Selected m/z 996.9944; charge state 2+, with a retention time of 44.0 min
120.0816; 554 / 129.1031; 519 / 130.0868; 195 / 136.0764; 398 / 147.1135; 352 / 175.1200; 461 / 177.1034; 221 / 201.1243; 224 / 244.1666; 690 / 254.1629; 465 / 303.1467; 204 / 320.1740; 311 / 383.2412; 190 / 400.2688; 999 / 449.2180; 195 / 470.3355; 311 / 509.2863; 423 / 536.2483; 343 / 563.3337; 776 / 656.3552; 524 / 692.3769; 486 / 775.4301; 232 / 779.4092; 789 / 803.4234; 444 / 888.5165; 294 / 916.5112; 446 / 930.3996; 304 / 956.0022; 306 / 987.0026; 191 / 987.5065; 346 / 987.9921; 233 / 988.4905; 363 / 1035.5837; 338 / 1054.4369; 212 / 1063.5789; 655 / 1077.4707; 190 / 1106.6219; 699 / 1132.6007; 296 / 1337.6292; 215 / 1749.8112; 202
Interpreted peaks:
120.0816  imm. F
129.1031  y1-H2O+
130.0868  y1-NH3+
136.0764  imm. Y
147.1135  y1+
244.1666  y2+
254.1629  b2+
320.1740  int YR
383.2412  y3-NH3+
400.2688  y3+
449.2180  int EYR
509.2863  b5+
536.2483  int SEYR
563.3337  y4+
656.3552  b6+
692.3769  y5+
775.4301  a7+
779.4092  y6+
803.4234  b7+
888.5165  a8+
916.5112  b8+
930.3996  y7+
987.9921  precursor-H2O++
988.4905  precursor-H2O++ M+1
1035.5837  a9+
1063.5789  b9+
1077.4707  y8+
1337.6292  y10+
1749.8112  b14+
Match: RPPSAFFLFC[Trioxidation]SEYRPK (90%)
Modified residues: trioxidation on C10 | Formula: C92H133N23O25S | Monoisotopic mass: 1991.9564 Da | Explained intensity: 78% | Protein: High mobility group protein B1 (HMGB1, P09429) | Measured neutral mass: 1991.974 Da

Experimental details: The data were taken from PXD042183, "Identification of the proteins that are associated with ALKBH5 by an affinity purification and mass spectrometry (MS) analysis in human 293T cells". Species sampled: Homo sapiens. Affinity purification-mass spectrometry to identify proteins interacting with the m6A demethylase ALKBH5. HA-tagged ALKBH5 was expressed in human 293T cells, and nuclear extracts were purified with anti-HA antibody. Experimental condition: strain: HEK293T; material: nuclear extract; genotype: overexpression of HA-tagged ALKBH5; treatment: anti-HA affinity purification (bait HA-ALKBH5); medium: DMEM with 10% fetal bovine serum; extract: anti-HA immunoprecipitate, in-gel. Digest: trypsin. These are HCD spectra acquired on Q Exactive.